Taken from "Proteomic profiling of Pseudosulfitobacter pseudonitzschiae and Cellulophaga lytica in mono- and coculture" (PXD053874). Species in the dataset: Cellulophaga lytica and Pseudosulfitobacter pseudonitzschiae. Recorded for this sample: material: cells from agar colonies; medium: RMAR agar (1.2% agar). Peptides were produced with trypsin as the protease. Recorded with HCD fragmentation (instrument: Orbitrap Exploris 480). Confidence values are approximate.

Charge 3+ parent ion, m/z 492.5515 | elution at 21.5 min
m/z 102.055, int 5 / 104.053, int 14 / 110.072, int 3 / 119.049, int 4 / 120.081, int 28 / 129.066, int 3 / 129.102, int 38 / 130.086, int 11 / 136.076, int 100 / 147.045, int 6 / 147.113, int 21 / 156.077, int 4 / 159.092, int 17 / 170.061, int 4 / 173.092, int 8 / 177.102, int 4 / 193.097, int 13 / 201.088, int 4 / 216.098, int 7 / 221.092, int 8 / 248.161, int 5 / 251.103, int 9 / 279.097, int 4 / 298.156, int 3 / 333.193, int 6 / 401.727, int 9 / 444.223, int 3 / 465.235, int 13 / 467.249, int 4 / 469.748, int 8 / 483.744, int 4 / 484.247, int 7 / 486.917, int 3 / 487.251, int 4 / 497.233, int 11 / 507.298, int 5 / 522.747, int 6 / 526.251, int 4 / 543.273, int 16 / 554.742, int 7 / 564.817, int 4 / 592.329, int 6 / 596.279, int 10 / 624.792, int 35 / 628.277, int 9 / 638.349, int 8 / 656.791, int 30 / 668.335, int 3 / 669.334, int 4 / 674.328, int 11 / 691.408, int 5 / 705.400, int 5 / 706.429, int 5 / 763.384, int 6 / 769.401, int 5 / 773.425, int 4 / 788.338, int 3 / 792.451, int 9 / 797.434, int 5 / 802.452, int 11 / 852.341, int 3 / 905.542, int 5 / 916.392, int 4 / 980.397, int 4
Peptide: YGFDGM(ox)RGDQWK (0.99)
Mods: oxidation on M6 | Formula: C65H90N18O20S | Calculated monoisotopic mass: 1474.6299 Da | Share of listed intensity explained: 60% | Taxon: Cellulophaga lytica | Observed mass: 1474.633 Da | Residues the ladder does not order: G5-Q10
Peaks accounted for: 104.05 = immonium M | 120.08 = immonium F | 129.10 = y1-H2O | 130.09 = y1-NH3 | 136.08 = immonium Y | 147.11 = y1 | 159.09 = immonium W | 193.10 = a2 | 221.09 = b2 | 333.19 = y2 | 444.22 = y3-NH3 | 465.24 = y8-CH4SO²⁺ | 497.23 = y8²⁺ | 522.75 = y9-CH4SO²⁺ | 554.74 = y9²⁺ | 596.28 = y10-CH4SO²⁺ | 624.79 = y11-CH4SO²⁺ | 628.28 = y10²⁺ | 656.79 = y11²⁺